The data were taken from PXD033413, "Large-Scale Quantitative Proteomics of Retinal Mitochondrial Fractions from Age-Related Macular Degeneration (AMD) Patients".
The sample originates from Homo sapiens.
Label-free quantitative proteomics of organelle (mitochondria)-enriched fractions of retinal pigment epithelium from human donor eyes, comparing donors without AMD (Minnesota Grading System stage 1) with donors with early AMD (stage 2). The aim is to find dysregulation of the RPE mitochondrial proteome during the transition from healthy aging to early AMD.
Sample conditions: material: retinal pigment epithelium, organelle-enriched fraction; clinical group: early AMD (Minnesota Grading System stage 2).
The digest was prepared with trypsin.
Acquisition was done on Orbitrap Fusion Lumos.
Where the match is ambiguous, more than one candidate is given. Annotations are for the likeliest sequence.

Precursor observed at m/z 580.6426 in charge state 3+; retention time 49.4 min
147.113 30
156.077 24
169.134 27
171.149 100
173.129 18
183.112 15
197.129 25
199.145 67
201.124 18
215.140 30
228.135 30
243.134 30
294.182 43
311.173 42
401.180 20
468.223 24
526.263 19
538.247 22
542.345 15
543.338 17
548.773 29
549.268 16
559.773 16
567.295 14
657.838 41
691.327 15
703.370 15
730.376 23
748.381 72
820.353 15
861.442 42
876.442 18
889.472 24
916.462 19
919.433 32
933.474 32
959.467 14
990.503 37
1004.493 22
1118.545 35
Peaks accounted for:
- 156.08: y1
- 401.18: y4
- 538.25: y5
- 748.38: y7
- 876.44: y8
- 933.47: y9
- 1004.49: y10
- 1118.55: y11
- 559.77: y11++
- 657.84: y13++
- 199.15: b2
- 730.38: y7-H2O
- 171.15: a2
- 169.13: int PV-CO
- 197.13: int PV
- 228.14: int LN
- 311.17: int NPV
- 567.30: int PVNAGQ
Best match: VVLNPVNAGQPLHASSH
Certainty: secure
Not ruled out: none close
Modifications: none
Monoisotopic mass: 1738.9115 Da
Precursor error: -3.2 ppm
Intensity explained: 55%
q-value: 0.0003
Protein: Inositol 1,4,5-trisphosphate-gated calcium channel ITPR1 (ITPR1, Q14643)
Species: Homo sapiens
Neutral mass: 1738.906 Da
Specificity: one end was not made by the enzyme
Order not shown by the fragments: L3-N4, P5-V6, P11-L12, A14-S16